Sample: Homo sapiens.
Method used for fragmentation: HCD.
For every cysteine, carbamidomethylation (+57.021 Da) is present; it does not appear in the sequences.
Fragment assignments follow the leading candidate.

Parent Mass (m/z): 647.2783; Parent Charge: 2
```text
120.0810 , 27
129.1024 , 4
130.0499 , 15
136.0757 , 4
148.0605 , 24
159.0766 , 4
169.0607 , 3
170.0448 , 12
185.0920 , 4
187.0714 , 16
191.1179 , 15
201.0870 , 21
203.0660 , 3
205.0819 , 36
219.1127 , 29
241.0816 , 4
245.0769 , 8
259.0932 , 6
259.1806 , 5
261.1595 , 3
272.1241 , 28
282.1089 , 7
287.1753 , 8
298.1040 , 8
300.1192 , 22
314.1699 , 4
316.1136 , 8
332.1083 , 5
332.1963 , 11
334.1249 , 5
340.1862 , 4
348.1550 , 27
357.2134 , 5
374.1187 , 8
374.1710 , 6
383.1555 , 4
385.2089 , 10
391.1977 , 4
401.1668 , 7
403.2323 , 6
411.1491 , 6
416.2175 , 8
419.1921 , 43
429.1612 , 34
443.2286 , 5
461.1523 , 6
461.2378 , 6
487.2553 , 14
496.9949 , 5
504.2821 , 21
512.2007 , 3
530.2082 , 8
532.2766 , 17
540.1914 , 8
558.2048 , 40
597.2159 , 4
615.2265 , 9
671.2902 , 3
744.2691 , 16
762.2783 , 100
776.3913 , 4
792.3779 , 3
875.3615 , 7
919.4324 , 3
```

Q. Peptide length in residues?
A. 12 residues.

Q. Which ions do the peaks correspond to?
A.
  148.0605 y1
  205.0819 y2
  334.1249 y3
  762.2783 y7
  875.3615 y8
  219.1127 b2
  348.1550 b3
  419.1921 b4
  532.2766 b5
  130.0499 y1-H2O
  187.0714 y2-H2O
  316.1136 y3-H2O
  744.2691 y7-H2O
  191.1179 a2
  391.1977 a4
  504.2821 a5
  185.0920 int PS
  201.0870 int AE
  203.0660 int SD
  241.0816 int EE-H2O
  245.0769 int DE
  259.0932 int EE
  272.1241 int AEA
  282.1089 int PSD-H2O
  300.1192 int PSD
  314.1699 int EAL
  332.1083 int SDE
  374.1187 int DEE
  385.2089 int AEAL
  429.1612 int PSDE
  461.1523 int SDEE
  558.2048 int PSDEE
  615.2265 int PSDEEG
  120.0810 F immonium

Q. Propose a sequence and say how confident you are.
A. FAEALPSDEEGE (very high, 99%)

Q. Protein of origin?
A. Proenkephalin-A (PENK, P01210), residues 237 to 248.

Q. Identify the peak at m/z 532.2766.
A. The annotation at m/z 532.2766 is b5, which stands for the first 5 residues (FAEAL), charge 1+.